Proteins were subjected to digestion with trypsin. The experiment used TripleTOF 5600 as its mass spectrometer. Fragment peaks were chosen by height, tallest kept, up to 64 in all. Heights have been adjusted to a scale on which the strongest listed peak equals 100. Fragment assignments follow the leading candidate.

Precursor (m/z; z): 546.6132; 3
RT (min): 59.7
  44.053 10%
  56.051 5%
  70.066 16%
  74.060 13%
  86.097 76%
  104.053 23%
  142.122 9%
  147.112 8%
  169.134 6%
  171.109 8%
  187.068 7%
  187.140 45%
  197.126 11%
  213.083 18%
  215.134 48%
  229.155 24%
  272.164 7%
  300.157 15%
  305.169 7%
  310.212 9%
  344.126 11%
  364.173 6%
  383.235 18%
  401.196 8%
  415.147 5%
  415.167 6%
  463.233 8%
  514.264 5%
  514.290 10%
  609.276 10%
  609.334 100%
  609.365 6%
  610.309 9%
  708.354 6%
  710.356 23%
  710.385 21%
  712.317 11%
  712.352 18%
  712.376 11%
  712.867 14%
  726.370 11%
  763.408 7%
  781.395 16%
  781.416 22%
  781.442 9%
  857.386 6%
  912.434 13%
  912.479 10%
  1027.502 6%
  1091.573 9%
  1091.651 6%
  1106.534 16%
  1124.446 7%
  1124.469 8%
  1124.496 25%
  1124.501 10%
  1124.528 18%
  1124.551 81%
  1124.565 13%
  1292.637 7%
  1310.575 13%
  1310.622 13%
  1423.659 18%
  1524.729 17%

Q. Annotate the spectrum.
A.
mz,ion
70.07,imm P
74.06,y1++
86.10,imm L/I
104.05,imm M
147.11,y1
171.11,int(LG)
187.07,int(GE)
187.14,a2
197.13,b2-H2O
213.08,int(PD)
215.13,b2
229.16,y2-NH3
272.16,int(TLG)
300.16,int(LGE)
305.17,y5++
310.21,b3-H2O
344.13,int(PDM)
383.24,y3
415.17,int(PDMA)
463.23,int(PEHV)
514.26,y9++
514.29,b5
609.33,y5
708.35,b7-H2O
710.39,y6
712.35,y13++
726.37,b7
763.41,y7-H2O
781.42,y7
857.39,b8
912.48,y8
1027.50,y9
1106.53,y10-H2O
1124.55,y10
1292.64,y12-H2O
1310.62,y12
1423.66,y13
1524.73,y14

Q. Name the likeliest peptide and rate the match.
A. LTLGEPDMATPEHVK (prob. 0.99)

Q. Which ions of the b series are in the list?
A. b2, b5, b7 and b8.